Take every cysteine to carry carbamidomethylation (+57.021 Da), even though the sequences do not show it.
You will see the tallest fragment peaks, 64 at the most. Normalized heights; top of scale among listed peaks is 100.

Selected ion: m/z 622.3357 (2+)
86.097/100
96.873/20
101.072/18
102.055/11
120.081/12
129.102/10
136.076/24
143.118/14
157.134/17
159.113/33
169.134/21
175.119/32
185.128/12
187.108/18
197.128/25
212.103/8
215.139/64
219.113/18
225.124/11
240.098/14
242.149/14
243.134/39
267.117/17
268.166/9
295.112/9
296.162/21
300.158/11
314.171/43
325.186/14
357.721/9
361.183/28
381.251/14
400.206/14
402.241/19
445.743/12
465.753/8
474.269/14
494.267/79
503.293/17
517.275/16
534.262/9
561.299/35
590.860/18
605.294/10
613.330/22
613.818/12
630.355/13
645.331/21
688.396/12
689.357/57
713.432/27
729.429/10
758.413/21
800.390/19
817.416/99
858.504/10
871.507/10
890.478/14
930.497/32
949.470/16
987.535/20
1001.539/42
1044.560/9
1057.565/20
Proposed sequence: ELAIQQSIGER
Estimated confidence: 99%
Mods: none; Formula: C52H90N16O19; Calculated mass: 1242.6568 Da; Matched intensity: 54%; Bond coverage: 8 of 10; Neutral mass: 1242.657 Da; Order not fixed by the main ion series: E1-L2, G9-E10
Labelled peaks: 86.10 -> imm. L/I; 817.42 -> y(7); 215.14 -> a(2); 689.36 -> y(6); 314.17 -> b(3); 1001.54 -> y(9); 243.13 -> b(2); 561.30 -> y(5); 175.12 -> y(1); 930.50 -> y(8); 361.18 -> y(3); 613.33 -> p-H2O^2+; 296.16 -> b(3)-H2O; 800.39 -> y(7)-NH3; 101.07 -> imm. Q; 157.13 -> internal LA-CO; 474.27 -> y(4); 242.15 -> internal IQ; 400.21 -> y(7)-H2O^2+; 185.13 -> internal LA; 613.82 -> p-NH3^2+; 300.16 -> internal IGE; 102.06 -> a(1); 225.12 -> b(2)-H2O; 465.75 -> y(8)^2+

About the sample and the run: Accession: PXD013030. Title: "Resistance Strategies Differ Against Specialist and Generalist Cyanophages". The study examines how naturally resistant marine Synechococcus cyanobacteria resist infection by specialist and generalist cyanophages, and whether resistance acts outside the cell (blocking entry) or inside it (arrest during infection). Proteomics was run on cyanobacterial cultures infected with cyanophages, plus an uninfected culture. Recorded for this sample: organism: Synechococcus; treatment: cyanophage infection. Proteolytic enzyme: trypsin. Instrument: Q Exactive, HCD.